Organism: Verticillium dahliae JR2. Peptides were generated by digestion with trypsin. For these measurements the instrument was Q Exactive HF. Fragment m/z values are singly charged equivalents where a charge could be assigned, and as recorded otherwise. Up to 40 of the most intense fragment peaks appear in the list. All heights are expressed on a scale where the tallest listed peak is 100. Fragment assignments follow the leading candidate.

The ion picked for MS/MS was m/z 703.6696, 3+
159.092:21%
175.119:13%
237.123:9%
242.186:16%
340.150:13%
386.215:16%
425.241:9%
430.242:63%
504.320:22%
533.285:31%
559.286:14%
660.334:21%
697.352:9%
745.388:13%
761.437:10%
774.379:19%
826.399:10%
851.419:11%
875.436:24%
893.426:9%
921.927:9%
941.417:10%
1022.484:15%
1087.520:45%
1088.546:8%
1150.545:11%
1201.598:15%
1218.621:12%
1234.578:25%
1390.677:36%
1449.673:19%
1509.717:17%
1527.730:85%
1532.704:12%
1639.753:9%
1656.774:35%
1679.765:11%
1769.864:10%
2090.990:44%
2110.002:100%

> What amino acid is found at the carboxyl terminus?
It is arginine (R).

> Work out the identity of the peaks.
175.119: y1
430.242: y4
559.286: y5
660.334: y6
774.379: y7
1022.484: y9
1390.677: y12
1527.730: y13
1656.774: y14
1769.864: y15
340.150: b3
875.436: b7
1087.520: b9
1234.578: b10
1449.673: b12
1679.765: b14
1509.717: y13-H2O
1639.753: y14-NH3
1532.704: b13-H2O

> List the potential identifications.
1. (pyro)-QLDLEHRPDFTNTEPASR | almost certain, 99%

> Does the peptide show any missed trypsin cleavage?
There are none.

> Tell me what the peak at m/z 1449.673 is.
m/z 1449.673 is assigned as b12, that is, the first 12 residues (QLDLEHRPDFTN), charge 1+.

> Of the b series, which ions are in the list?
b3, b7, b9, b10, b12 and b14.